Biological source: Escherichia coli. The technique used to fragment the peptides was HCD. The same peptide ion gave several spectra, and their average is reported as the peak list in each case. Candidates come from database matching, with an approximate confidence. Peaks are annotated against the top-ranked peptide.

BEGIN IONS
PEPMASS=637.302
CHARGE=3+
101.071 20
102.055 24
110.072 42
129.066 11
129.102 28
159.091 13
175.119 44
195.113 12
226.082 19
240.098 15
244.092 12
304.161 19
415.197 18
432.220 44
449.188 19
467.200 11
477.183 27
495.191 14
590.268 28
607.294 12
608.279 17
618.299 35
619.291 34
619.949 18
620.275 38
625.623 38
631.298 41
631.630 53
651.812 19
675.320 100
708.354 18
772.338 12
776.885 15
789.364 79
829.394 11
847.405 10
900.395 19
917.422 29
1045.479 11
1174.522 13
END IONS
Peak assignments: 175.119 = y1 | 304.161 = y2 | 432.220 = y3 | 618.299 = y4 | 675.320 = y5 | 789.364 = y6 | 917.422 = y7 | 1045.479 = y8 | 1174.522 = y9 | 651.812 = y10^2 | 708.354 = y11^2 | 776.885 = y12^2 | 244.092 = b2 | 495.191 = b4 | 608.279 = b5 | 415.197 = y3-17 | 772.338 = y6-17 | 900.395 = y7-17 | 226.082 = b2-18 | 477.183 = b4-18 | 590.268 = b5-18 | 847.405 = b7-18 | 102.055 = a1 | 467.200 = a4 | 631.298 = parent-18^3 | 631.630 = parent-17^3 | 101.071 = imm Q | 110.072 = imm H | 159.091 = imm W
Ranking:
1. ENNHLKEQQNGWQER	very strong
Chemical formula: C79H120N28O28 | Matched intensity: 77% | Cleavages seen: 13 of 14 | Source protein: Cell division protein ZapB (zapB, P0AF36) | Taxon: Escherichia coli | Order taken from the database: E1-N2